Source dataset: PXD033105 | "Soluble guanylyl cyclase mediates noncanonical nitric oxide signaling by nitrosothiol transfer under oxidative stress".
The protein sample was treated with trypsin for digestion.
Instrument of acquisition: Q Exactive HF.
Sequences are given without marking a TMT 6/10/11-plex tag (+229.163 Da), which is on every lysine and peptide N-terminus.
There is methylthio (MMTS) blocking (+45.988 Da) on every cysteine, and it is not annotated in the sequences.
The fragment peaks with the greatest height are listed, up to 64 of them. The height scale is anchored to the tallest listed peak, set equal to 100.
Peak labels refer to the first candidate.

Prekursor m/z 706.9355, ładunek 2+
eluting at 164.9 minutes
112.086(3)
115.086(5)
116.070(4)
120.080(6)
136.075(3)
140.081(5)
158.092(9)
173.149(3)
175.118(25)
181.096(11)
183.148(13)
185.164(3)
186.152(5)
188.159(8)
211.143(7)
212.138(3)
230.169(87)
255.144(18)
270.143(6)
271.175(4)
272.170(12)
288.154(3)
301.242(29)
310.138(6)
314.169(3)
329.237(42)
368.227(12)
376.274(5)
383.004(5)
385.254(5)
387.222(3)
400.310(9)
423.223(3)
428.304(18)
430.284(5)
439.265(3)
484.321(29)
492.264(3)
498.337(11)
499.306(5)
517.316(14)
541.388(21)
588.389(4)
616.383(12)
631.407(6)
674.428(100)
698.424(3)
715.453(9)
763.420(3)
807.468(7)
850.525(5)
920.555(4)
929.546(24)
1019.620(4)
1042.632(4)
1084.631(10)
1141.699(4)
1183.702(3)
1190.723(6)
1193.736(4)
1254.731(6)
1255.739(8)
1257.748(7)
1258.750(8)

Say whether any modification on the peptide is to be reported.
No.

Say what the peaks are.
175.118 → y1 +R
272.170 → y2 +P
484.321 → y4 +IV
1084.631 → y10
329.237 → b1 +V
430.284 → b2 +T
517.316 → b3 +S
616.383 → b4 +V
715.453 → b5 +V
929.546 → b7 +VD
1042.632 → b8 +I
1141.699 → b9 +V
158.092 → y1-17
255.144 → y2-17
499.306 → b3-18
301.242 → a1
588.389 → a4
270.143 → internal TSV-18
288.154 → internal TSV
314.169 → internal VVD
387.222 → internal TSVV
112.086 → R-17 immonium
230.169 → intact tag

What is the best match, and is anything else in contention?
VTSVVVDIVPR (high, 99%)